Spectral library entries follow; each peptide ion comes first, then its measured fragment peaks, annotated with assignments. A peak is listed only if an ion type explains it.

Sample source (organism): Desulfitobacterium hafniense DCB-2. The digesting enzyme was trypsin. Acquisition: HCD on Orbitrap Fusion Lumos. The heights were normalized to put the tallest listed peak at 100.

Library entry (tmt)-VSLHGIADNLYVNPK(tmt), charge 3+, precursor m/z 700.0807
110.072 32 <immonium H>
136.077 17 <immonium Y>
214.121 4 <int VN>
230.079 6 <int DN>
230.172 30 <whole tag>
301.117 6 <int ADN>
301.246 5 <a1>
329.242 8 <b1>
333.713 33 <b4^2+>
362.225 100 <b5^2+>
376.279 34 <y1>
414.202 7 <int IADN>
416.275 14 <b2>
418.767 26 <b6^2+>
454.286 15 <b7^2+>
473.333 92 <y2>
501.364 10 <a3>
511.800 36 <b8^2+>
529.360 47 <b3>
560.311 7 <b9-17^2+>
568.821 75 <b9^2+>
587.376 37 <y3>
625.364 23 <b10^2+>
638.426 8 <a4>
666.420 24 <b4>
686.447 27 <y4>
723.442 15 <b5>
836.525 12 <b6>
849.510 19 <y5>
1022.587 5 <b8>
Confidence in the match: 99%

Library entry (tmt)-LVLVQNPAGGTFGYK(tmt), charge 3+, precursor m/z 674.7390
120.082 32 <immonium F>
186.089 13 <int AGG>
226.121 47 <int PAG>
230.172 73 <whole tag>
283.143 52 <int NPA>
315.263 17 <a1>
343.258 32 <b1>
376.280 33 <y1>
442.327 39 <b2>
539.345 21 <y2>
555.412 100 <b3>
596.367 45 <y3>
654.481 60 <b4>
676.354 68 <y11-17^2+>
743.435 30 <y4>
782.541 53 <b5>
896.586 49 <b6>
940.515 11 <y7-18>
958.528 29 <y7>
Confidence in the match: 99%

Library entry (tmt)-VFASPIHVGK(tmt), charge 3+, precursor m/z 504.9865
110.073 68 <immonium H>
120.082 2 <immonium F>
209.142 20 <int HV-28>
230.173 26 <whole tag>
237.137 11 <int HV>
251.153 1 <int IH>
301.248 8 <a1>
329.243 17 <b1>
335.220 15 <y4^2+>
348.207 2 <int PIH>
376.281 11 <y1>
433.303 100 <y2>
440.291 1 <y6^2+>
448.318 3 <a2>
476.314 21 <b2>
491.296 3 <b7^2+>
519.357 4 <a3>
532.373 73 <y3>
547.352 33 <b3>
606.390 8 <a4>
616.374 36 <b4-18>
634.385 75 <b4>
669.435 28 <y4>
703.443 2 <a5>
713.428 6 <b5-18>
731.439 5 <b5>
782.519 2 <y5>
816.529 15 <a6>
844.524 33 <b6>
879.573 2 <y6>
Confidence in the match: 99%

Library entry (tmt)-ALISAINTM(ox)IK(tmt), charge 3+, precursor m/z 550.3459
188.105 2 <int NT-28>
198.089 6 <int NT-18>
216.100 5 <int NT>
228.136 4 <int IN>
230.172 25 <whole tag>
231.082 3 <int TM(ox)-18>
249.093 5 <int TM(ox)>
273.215 5 <a1>
301.210 18 <b1>
376.280 89 <y1>
386.301 6 <a2>
414.296 43 <b2>
417.246 3 <y5-18^2+>
471.355 2 <y2-18>
489.365 71 <y2>
499.386 5 <a3>
527.381 39 <b3>
572.403 23 <y3-64>
586.419 3 <a4>
596.403 44 <b4-18>
614.414 72 <b4>
636.402 15 <y3>
657.456 15 <a5>
667.441 32 <b5-18>
673.451 17 <y4-64>
685.451 100 <b5>
737.450 8 <y4>
770.541 4 <a6>
787.495 13 <y5-64>
798.537 29 <b6>
833.483 3 <y5-18>
834.471 4 <y5-17>
851.493 5 <y5>
912.580 12 <b7>
995.618 2 <b8-18>
Confidence in the match: 99%